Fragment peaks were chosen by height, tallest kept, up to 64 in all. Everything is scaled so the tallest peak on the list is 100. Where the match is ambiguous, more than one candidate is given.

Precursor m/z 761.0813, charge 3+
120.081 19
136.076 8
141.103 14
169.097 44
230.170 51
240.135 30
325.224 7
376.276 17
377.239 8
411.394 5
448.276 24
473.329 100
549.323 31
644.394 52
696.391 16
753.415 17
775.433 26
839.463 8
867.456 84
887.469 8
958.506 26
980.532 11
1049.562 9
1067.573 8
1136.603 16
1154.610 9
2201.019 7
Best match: (+229.16)-FATFGNLSSPAAIMGNPK(+229.16) (confidence 0.99)
Modified residues: a TMT 6/10/11-plex tag on the N-terminus and a TMT 6/10/11-plex tag on K18; Error: -5.3 ppm; Matched intensity: 91%; Bond coverage: 13 of 17; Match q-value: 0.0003; Specificity: one end was not made by the enzyme; Residues the ladder does not order: P10-I13, G15-N16
Peak assignments: y2 473.329, b6 867.456, y4 644.394, tag ion 230.170, int PA 169.097, b3 549.323, int PAA 240.135, y5 775.433, b2 448.276, immonium F 120.081, y1 376.276, b5 753.415, b9-H2O 1136.603, b4 696.391, int PA-CO 141.103, b7 980.532, b8-H2O 1049.562, b9 1154.610, a6 839.463, b1 377.239, b8 1067.573

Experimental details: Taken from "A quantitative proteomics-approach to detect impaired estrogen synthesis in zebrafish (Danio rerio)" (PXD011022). Species sampled: Danio rerio. Conditions of this sample: material: liver; time: 21 days exposure. Protease used: trypsin. Instrument = Q Exactive.